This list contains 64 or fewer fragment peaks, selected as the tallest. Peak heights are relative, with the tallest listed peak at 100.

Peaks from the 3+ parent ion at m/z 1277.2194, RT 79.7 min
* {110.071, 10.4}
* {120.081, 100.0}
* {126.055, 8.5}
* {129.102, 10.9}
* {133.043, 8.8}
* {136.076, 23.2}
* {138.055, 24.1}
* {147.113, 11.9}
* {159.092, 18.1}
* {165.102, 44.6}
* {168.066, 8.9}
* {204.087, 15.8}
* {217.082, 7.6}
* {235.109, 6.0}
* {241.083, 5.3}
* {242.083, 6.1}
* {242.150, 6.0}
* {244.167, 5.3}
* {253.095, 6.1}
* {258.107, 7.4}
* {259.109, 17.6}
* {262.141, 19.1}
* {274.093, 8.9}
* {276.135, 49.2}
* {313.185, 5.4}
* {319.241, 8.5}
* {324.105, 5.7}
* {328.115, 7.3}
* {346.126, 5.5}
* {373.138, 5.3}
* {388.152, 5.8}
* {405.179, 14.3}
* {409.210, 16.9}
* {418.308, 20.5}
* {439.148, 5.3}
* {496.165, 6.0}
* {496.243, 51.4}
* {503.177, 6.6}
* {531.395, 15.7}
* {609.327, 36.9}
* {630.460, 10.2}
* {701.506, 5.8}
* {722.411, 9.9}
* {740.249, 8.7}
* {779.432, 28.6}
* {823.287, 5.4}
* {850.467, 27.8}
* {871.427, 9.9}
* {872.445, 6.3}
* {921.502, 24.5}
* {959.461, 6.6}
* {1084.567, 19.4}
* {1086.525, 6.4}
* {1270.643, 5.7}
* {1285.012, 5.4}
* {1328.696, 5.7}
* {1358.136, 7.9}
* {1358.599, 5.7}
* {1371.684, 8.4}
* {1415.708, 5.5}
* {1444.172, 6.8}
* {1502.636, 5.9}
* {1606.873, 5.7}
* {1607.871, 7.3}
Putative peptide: FQEDTC(cam)YGDAGSAFAVHDQDEDTWYAAGILSFDK
Posterior probability: 90%
Alternative assignments: none in contention
PTMs: carbamidomethylation on C6 | Chemical formula: C169H233N41O60S | Precursor mass error: +5.3 ppm | Explained intensity: 66% | Backbone bonds with an ion: 14 of 33 | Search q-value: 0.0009 | Protein match: Haptoglobin (LOC113935937, A0A6J2EZV6) | Residues: 334-367 | Species: Zalophus californianus | Residues whose order the peaks leave open: F1-Q2, D4-D22
Fragment matches:
imm. H 110.071
imm. F 120.081
y1-H2O 129.102
imm. C(cam) 133.043
imm. Y 136.076
y1 147.113
imm. W 159.092
int DT 217.082
int YA 235.109
int AGI 242.150
int HD 253.095
int QE 258.107
b2-NH3 259.109
y2 262.141
b2 276.135
int C(cam)Y 324.105
int EDT-H2O 328.115
int EDT 346.126
int QED 373.138
b3-NH3 388.152
b3 405.179
y3 409.210
y4 496.243
b4-NH3 503.177
y5 609.327
y6 722.411
y7 779.432
y8 850.467
y9 921.502
y10 1084.567
y11 1270.643
y12 1371.684

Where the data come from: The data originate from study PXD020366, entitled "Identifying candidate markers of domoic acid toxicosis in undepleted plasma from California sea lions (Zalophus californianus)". The sample was prepared from Zalophus californianus. Plasma diluted, reduced (DTT), alkylated (chloroacetamide), LysC/trypsin digested, C18 spin-column cleanup; nanoLC C18 65 min gradient on Orbitrap Fusion Lumos, positive mode, data-dependent HCD, high-resolution MS1 and MS2, label-free MS1 quantification. The proteins were cleaved with trypsin. Instrument | Orbitrap Fusion Lumos.